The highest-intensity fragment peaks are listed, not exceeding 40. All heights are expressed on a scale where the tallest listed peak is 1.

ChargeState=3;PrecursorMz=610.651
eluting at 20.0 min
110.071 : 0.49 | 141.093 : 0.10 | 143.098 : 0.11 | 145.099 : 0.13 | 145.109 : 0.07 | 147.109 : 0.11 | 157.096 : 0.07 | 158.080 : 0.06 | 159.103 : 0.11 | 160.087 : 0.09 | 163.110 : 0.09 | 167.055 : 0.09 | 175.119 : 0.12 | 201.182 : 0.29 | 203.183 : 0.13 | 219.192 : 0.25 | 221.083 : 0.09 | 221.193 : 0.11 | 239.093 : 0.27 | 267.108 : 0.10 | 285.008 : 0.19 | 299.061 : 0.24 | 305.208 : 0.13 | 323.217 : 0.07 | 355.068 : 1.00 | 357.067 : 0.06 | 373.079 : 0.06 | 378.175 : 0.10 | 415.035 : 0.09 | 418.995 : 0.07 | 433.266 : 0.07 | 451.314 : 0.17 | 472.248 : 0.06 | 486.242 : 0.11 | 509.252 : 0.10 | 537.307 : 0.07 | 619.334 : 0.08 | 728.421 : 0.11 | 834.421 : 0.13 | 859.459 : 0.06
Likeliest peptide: [iTRAQ8plex]-QAN[Deamidated]SQHMYNK[iTRAQ8plex] [95%]
Elemental formula: C64[13C]14H124N22[15N]2O24S
Calculated mass: 1828.9351 Da
Explained intensity: 21%
Bond coverage: 6 of 9
Order not fixed by the main ion series: A2-N3, S4-Q5, Y8-N9
Identified fragments: immonium H at 110.071, b1 at 433.266, y1 at 451.314, b6²⁺ at 486.242, b3 at 619.334, y3 at 728.421, b5 at 834.421, y4 at 859.459

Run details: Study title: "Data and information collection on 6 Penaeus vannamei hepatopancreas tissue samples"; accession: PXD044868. The sample derives from Penaeus vannamei. Sample details: material: hepatopancreas; treatment: white spot syndrome virus infection; time: 12 h post infection. Proteins were digested with trypsin. MS instrument: Q Exactive HF.